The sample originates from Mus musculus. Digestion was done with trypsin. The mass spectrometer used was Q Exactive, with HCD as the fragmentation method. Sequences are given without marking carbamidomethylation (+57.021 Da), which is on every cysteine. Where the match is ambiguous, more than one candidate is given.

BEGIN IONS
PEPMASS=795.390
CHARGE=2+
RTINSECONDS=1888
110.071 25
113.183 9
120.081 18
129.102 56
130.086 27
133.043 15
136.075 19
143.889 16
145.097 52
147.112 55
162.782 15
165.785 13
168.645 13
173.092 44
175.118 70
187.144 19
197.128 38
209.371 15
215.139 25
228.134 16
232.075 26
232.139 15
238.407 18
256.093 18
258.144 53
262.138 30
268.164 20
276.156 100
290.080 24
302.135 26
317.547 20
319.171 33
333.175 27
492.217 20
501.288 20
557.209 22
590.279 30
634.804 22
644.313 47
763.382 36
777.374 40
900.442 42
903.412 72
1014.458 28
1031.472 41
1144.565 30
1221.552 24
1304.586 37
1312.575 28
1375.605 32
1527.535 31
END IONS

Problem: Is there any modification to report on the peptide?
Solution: No modification to report.

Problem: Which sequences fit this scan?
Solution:
  LTACLQGQQGAEADK: 99%

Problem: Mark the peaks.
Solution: {"129.102": "y1-18", "130.086": "y1-17", "133.043": "immonium C(cam)", "147.112": "y1", "187.144": "a2", "197.128": "b2-18", "215.139": "b2", "262.138": "y2", "268.164": "b3-18", "333.175": "y3", "590.279": "y6", "903.412": "y9", "1014.458": "y10-17", "1031.472": "y10", "1144.565": "y11", "1304.586": "y12", "1375.605": "y13"}

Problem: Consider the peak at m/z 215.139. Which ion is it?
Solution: For m/z 215.139, the assignment is b2: the first 2 residues (LT), charge 1+.